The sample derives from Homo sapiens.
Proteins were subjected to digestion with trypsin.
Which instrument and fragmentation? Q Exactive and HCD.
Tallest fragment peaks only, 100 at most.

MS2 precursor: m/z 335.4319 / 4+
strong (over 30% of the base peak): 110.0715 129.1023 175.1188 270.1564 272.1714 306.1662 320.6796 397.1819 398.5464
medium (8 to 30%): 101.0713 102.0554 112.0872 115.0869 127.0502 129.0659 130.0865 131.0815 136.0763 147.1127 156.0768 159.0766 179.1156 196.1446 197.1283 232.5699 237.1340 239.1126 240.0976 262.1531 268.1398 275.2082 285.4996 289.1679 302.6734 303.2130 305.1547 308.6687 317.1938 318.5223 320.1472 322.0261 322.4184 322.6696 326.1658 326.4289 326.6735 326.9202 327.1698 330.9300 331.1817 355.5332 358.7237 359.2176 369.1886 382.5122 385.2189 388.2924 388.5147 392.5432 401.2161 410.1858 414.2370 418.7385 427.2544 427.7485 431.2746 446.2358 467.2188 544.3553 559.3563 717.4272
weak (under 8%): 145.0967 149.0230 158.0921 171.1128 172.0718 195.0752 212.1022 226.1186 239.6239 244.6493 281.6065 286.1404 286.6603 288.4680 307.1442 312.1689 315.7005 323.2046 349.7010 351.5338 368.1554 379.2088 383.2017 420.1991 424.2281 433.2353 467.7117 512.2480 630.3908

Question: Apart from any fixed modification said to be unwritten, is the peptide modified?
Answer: No.

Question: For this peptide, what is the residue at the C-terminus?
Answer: K = lysine.

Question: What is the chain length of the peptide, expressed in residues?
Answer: A total of 12 residues.

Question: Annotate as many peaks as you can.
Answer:
147.1127	y1
275.2082	y2
388.2924	y3
559.3563	y5
630.3908	y6
315.7005	y6²⁺
717.4272	y7
359.2176	y7²⁺
427.7485	y8²⁺
285.4996	y8³⁺
318.5223	y9³⁺
129.1023	y1-H2O
130.0865	y1-NH3
418.7385	y8-H2O²⁺
239.1126	b2-H2O
240.0976	b2-NH3
368.1554	b3-H2O
101.0713	a1
330.9300	p-H2O⁴⁺
102.0554	imm(E)
110.0715	imm(H)
331.1817	p-H2O⁴⁺+i

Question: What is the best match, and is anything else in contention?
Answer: QQEVHSAGNIKK (highly likely, 90%)

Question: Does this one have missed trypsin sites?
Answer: The sequence shows 1: after K11.

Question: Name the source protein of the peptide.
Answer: Zinc finger protein 23 (ZNF23, P17027), residues 89 to 100.

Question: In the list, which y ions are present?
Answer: y1, y2, y3, y5, y6, y7, y8 and y9.

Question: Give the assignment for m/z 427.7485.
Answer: m/z 427.7485 is labelled y8²⁺, which refers to the last 8 residues (HSAGNIKK), charge 2+.